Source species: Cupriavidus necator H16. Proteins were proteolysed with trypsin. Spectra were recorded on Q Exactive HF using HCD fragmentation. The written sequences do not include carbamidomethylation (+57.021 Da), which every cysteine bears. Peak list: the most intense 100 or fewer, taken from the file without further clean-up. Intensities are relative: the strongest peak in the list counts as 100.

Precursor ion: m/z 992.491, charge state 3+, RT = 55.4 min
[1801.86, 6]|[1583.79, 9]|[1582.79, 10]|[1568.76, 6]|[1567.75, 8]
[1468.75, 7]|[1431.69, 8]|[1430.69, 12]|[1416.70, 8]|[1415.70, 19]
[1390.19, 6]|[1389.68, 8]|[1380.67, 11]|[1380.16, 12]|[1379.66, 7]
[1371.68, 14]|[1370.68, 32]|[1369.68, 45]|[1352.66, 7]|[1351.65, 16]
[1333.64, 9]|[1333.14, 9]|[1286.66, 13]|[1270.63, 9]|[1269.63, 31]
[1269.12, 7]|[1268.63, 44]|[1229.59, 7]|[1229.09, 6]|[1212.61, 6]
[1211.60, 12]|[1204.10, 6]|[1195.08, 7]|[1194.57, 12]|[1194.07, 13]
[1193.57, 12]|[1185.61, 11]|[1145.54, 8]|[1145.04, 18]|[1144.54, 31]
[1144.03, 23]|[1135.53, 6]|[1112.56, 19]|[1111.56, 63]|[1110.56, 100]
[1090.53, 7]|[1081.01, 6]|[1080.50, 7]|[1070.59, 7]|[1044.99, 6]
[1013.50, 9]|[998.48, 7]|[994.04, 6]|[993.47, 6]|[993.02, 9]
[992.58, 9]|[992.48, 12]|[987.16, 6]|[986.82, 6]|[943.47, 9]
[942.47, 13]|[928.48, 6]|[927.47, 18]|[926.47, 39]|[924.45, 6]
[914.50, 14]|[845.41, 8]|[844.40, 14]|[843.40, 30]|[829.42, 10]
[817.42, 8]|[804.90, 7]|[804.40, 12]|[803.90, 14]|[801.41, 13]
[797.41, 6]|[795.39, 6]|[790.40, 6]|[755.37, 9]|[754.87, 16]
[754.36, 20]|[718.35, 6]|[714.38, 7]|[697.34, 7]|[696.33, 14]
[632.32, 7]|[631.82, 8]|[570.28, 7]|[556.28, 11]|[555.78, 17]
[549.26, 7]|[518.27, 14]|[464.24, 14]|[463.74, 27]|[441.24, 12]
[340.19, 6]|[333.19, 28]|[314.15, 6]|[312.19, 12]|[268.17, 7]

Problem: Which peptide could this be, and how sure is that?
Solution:
#1 TPLEENLALGHSMNVTGTPAVFFTDGTR (prob. 0.99)

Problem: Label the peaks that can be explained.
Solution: 1110.56 y10+; 1111.56 y10+ 13C; 1369.68 y13+; 1268.63 y12+; 1370.68 y13+ 13C; 1269.63 y12+ 13C; 843.40 y7+; 333.19 y3+; 754.36 b14++; 1112.56 y10+ 13C2; 555.78 y10++; 754.87 b14++ 13C; 1351.65 y13-H2O+; 844.40 y7+ 13C; 1371.68 y13+ 13C2; 696.33 y6+; 803.90 b15++; 942.47 y8+; 804.40 b15++ 13C; 1211.60 y11+; 312.19 b3+; 441.24 b4+; 556.28 y10++ 13C; 1582.79 y15+; 755.37 b14++ 13C2; 1013.50 y9+; 1583.79 y15+ 13C; 1270.63 y12+ 13C2; 943.47 y8+ 13C; 631.82 b12++; 845.41 y7+ 13C2; 697.34 y6+ 13C; 1468.75 y14+; 632.32 b12++ 13C; 549.26 y5+; 268.17 PAV internal; 804.90 b15++ 13C2; 570.28 b5+; 1352.66 y13-H2O+ 13C; 795.39 b15-NH3++; 797.41 b7+; 1212.61 y11+ 13C; 924.45 y8-H2O+; 340.19 PLE internal